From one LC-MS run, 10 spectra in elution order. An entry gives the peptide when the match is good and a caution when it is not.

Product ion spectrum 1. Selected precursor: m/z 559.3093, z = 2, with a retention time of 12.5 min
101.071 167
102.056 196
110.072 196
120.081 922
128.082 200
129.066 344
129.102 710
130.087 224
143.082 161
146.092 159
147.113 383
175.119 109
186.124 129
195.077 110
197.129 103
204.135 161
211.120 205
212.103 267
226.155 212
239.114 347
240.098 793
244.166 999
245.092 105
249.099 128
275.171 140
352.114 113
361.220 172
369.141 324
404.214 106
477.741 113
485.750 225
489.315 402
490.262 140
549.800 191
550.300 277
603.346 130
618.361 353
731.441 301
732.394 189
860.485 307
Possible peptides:
1) QQELESVRK at M+1 (strong)
Matched intensity: 48%
Bond coverage: 5 of 8
From protein: Switch-associated protein 70 (Swap70, Q6A028)
Observed mass: 1116.604 Da (M+1 peak)
Residues the ladder does not order: S6-R8
Peak assignments: a1 at 101.071; imm. E at 102.056; y1-H2O at 129.102; y1-NH3 at 130.087; y1 at 147.113; b2-H2O at 239.114; b2-NH3 at 240.098; b3-NH3 at 369.141; b8^2 at 485.750; y4 at 489.315; precursor-H2O^2 at 549.800; precursor-H2O^2 13C at 550.300; y5 at 618.361; y6 at 731.441; y7 at 860.485

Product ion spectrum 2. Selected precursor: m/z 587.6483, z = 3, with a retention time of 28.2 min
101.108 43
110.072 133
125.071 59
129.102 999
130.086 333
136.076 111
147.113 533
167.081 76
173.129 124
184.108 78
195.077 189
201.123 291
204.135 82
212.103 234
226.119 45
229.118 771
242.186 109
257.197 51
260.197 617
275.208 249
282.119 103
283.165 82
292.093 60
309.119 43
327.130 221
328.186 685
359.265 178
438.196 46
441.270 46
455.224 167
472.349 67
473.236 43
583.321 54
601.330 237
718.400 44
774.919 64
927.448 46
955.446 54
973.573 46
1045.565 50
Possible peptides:
1) NPNYIRC(cam)IKPNDKK at M+1 (strong)
Matched intensity: 48%
Bond coverage: 4 of 13
From protein: Unconventional myosin-Ib (Myo1b, P46735)
Observed mass: 1759.923 Da (M+1 peak)
Residues the ladder does not order: N1-P2, N3-K9, P10-D12
Peak assignments: imm. K at 101.108; y1-H2O at 129.102; y1-NH3 at 130.086; imm. Y at 136.076; y1 at 147.113; a2 at 184.108; b2-NH3 at 195.077; b2 at 212.103; y2-H2O at 257.197; y2 at 275.208; b3-NH3 at 309.119; int PND at 327.130; int KPND at 455.224; y5-H2O at 583.321; y5 at 601.330; y12^2 at 774.919

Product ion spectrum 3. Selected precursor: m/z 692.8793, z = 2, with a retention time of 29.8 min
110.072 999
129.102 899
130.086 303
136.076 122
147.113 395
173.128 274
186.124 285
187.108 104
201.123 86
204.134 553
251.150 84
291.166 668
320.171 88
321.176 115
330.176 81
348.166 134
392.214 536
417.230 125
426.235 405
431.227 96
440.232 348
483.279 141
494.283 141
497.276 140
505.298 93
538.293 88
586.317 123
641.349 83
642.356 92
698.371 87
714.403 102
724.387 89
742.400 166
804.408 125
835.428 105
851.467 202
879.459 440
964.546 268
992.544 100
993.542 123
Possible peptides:
1) SLHRFTHITSGK at M+1 (very strong)
Matched intensity: 82%
Bond coverage: 9 of 11
From protein: N-acetylgalactosaminyltransferase 7 (Galnt7, Q80VA0)
Observed mass: 1383.744 Da (M+1 peak)
Residues the ladder does not order: S1-L2, H3-R4
Peak assignments: imm. H at 110.072; y1-H2O at 129.102; y1-NH3 at 130.086; y1 at 147.113; a2 at 173.128; y2-H2O at 186.124; y2-NH3 at 187.108; b2 at 201.123; y2 at 204.134; int LH at 251.150; y3 at 291.166; b3-H2O at 320.171; y4 at 392.214; b7-H2O^2 at 431.227; b7^2 at 440.232; b4 at 494.283; y5 at 505.298; b9-H2O^2 at 538.293; b5 at 641.349; y6 at 642.356; a6 at 714.403; b6-H2O at 724.387; b6 at 742.400; a7 at 851.467; b7 at 879.459; a8 at 964.546; b8 at 992.544; b8 13C at 993.542

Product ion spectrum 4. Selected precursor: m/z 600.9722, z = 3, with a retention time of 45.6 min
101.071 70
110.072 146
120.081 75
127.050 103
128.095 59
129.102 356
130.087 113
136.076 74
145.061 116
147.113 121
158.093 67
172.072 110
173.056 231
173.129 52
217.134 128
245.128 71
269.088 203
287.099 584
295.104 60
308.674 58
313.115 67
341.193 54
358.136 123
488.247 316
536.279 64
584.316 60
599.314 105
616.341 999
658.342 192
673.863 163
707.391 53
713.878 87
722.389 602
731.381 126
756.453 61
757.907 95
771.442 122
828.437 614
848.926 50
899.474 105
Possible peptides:
1) N(deam)GNAPFAQRIDPSREK (moderate)
2) NGN(deam)APFAQRIDPSREK (very weak)
Localization is not certain.
From protein: Cytochrome c oxidase assembly factor 3 homolog, mitochondrial (Coa3, Q9D2R6)
Observed mass: 1799.895 Da
Peak assignments for the leading candidate: imm. Q at 101.071; imm. F at 120.081; y1-H2O at 129.102; y1-NH3 at 130.087; a2 at 145.061; y1 at 147.113; int GN at 172.072; b2 at 173.056; int PF-CO at 217.134; int PF at 245.128; b3-H2O at 269.088; b3 at 287.099; y5^2 at 308.674; int PSR at 341.193; b4 at 358.136; y5-NH3 at 599.314; y5 at 616.341; y11^2 at 673.863; y12-NH3^2 at 713.878; y12^2 at 722.389; y13^2 at 757.907

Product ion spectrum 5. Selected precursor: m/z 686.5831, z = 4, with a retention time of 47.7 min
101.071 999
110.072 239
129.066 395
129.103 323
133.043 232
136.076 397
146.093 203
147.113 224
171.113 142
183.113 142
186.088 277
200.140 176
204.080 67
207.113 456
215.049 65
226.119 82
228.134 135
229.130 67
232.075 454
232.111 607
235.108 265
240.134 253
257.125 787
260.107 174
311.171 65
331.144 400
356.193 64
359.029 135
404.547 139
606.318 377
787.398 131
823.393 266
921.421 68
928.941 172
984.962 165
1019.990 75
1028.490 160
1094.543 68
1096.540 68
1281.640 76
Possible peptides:
1) AGQVAC(cam)VAQGSGHTHSVGTIC(cam)C(cam)SRLK at M+2 (strong)
Matched intensity: 48%
Bond coverage: 8 of 25
From protein: Transducin beta-like protein 3 (Tbl3, Q8C4J7)
Observed mass: 2742.303 Da (M+2 peak)
Residues the ladder does not order: A1-G2, A5-V7, A8-Q9, G10-V17, G18-I20, C21-L25
Peak assignments: a2 at 101.071; imm. H at 110.072; b2 at 129.066; y1-H2O at 129.103; imm. C(cam) at 133.043; y1 at 147.113; y3-NH3^2 at 200.140; a3 at 229.130; b3 at 257.125; int VAC(cam) at 331.144; b4 at 356.193; y6 at 823.393; y17^2 at 928.941; y19-NH3^2 at 1019.990; y19^2 at 1028.490; y9 at 1094.543

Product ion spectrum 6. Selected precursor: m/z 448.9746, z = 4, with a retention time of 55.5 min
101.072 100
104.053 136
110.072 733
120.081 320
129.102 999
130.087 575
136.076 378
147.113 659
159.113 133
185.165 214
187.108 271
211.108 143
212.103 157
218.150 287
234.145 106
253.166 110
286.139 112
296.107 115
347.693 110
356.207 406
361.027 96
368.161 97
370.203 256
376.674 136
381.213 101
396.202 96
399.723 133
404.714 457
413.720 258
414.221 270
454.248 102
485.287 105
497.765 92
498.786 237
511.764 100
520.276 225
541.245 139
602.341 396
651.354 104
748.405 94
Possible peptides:
1) IRFANHSVNPNC(cam)YAK at M+2 (very strong)
Matched intensity: 75%
Bond coverage: 8 of 14
Observed mass: 1791.869 Da (M+2 peak)
Residues the ladder does not order: I1-N5, V8-N9, P10-N11
Peak assignments: imm. H at 110.072; imm. F at 120.081; y1-H2O at 129.102; y1-NH3 at 130.087; imm. Y at 136.076; y1 at 147.113; int SV-CO at 159.113; int SV at 187.108; int NP at 212.103; y2 at 218.150; b2-NH3 at 253.166; y6-NH3^2 at 368.161; b6^2 at 370.203; y6^2 at 376.674; y3 at 381.213; b7-H2O^2 at 404.714; b7^2 at 413.720; b7^2 13C at 414.221; b8-H2O^2 at 454.248; b9-NH3^2 at 511.764; b9^2 at 520.276; y4 at 541.245; b5 at 602.341

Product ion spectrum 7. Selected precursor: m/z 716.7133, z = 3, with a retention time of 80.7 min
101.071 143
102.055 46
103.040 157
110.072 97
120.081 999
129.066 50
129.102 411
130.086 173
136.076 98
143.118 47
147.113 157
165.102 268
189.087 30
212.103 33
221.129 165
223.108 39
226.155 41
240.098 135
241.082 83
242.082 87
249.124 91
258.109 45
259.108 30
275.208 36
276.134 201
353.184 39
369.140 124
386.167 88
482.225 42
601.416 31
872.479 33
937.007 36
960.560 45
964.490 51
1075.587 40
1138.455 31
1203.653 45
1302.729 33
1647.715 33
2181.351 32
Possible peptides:
1) FQQEQLAVQDEMVRVAKK at M+1 (strong)
Matched intensity: 62%
Bond coverage: 9 of 17
From protein: MICOS complex subunit Mic25 (Chchd6, Q91VN4)
Observed mass: 2147.118 Da (M+1 peak)
Residues the ladder does not order: F1-Q2, E4-A7, E11-V13, R14-A16
Peak assignments: imm. Q at 101.071; imm. E at 102.055; imm. F at 120.081; y1-H2O at 129.102; y1-NH3 at 130.086; y1 at 147.113; int QE-H2O at 240.098; int QE at 258.109; b2-NH3 at 259.108; y2 at 275.208; b2 at 276.134; int QQE at 386.167; y5 at 601.416; y15^2 at 872.479; y8 at 960.560; y9 at 1075.587; y10 at 1203.653; y11 at 1302.729

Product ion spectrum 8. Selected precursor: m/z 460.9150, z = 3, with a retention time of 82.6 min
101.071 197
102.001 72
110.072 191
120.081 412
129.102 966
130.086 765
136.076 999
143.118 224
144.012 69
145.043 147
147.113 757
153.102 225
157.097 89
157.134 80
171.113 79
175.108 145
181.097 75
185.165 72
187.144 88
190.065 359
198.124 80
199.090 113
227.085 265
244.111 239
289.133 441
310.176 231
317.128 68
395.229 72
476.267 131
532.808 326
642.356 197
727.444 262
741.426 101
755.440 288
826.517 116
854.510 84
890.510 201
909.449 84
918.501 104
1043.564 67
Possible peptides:
1) (cam)-C(cam)VIDRVTGLYK (very weak)
Observed mass: 1379.723 Da
Peak assignments: y1-H2O at 129.102; y1-NH3 at 130.086; imm. Y at 136.076; int GL-CO at 143.118; y1 at 147.113; int GL at 171.113; a1 at 190.065; a2 at 289.133; y2 at 310.176; b2 at 317.128; y8^2 at 476.267; y9^2 at 532.808

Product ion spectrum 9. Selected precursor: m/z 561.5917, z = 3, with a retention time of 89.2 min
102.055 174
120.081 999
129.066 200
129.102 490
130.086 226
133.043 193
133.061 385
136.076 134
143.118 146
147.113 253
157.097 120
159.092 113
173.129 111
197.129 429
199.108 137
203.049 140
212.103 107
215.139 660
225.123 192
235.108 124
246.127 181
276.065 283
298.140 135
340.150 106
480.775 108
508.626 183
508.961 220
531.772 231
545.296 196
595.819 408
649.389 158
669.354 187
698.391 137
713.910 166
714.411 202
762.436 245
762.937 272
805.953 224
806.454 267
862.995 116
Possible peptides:
1) C(pyrocam)SDFTEEIC(cam)RRVK (weak)
Observed mass: 1681.753 Da
Peak assignments: imm. E at 102.055; imm. F at 120.081; y1-H2O at 129.102; y1-NH3 at 130.086; imm. C(cam) at 133.043; y1 at 147.113; a2 at 203.049; y7^2 at 480.775; y8^2 at 545.296; y9^2 at 595.819; y10^2 at 669.354

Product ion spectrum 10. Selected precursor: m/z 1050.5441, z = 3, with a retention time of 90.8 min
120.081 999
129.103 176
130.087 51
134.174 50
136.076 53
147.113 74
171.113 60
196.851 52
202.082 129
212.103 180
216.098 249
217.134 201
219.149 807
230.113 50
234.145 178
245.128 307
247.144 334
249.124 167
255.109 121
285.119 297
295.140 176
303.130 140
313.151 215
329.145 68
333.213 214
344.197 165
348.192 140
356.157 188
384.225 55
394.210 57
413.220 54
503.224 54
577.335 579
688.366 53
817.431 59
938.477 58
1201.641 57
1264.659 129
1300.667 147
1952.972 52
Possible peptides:
1) VFTNSAPNTVLQYQRQPGPTN(deam)QQPFVSK at M+2 (weak)
2) VFTNSAPNTVLQYQRQPGPTNQQPFVSK at M+3 (very weak)
3) VFTNSAPNTVLQYQRQPGPTNQ(deam)QPFVSK at M+2 (very weak)
4) VFTNSAPNTVLQYQRQPGPTNQQ(deam)PFVSK at M+2 (very weak)
The 1 Da shift has two readings: isotope or deamidation.
From protein: Myocardin-related transcription factor B (Mrtfb, P59759)
Observed mass: 3148.610 Da (M+2 peak)
Peak assignments for the leading candidate: imm. F at 120.081; y1-H2O at 129.103; y1-NH3 at 130.087; imm. Y at 136.076; y1 at 147.113; int NS at 202.082; int PN at 212.103; int TN at 216.098; int PF-CO at 217.134; a2 at 219.149; y2 at 234.145; int PF at 245.128; b2 at 247.144; int FT at 249.124; int TNS-H2O at 285.119; int PNT-H2O at 295.140; int TNS at 303.130; int PNT at 313.151; y3 at 333.213; y6-H2O^2 at 344.197; b3 at 348.192; y5 at 577.335; y6-NH3 at 688.366; y16^2 at 938.477; y22^2 at 1264.659

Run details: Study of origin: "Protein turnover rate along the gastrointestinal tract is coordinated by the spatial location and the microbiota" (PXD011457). This one is from Mus musculus. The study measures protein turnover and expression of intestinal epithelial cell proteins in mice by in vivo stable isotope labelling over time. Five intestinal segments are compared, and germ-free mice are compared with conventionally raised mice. Conditions of this sample: fraction: SAX fraction pH 11. Cleavage enzyme: trypsin. The peptide ions were fragmented by HCD.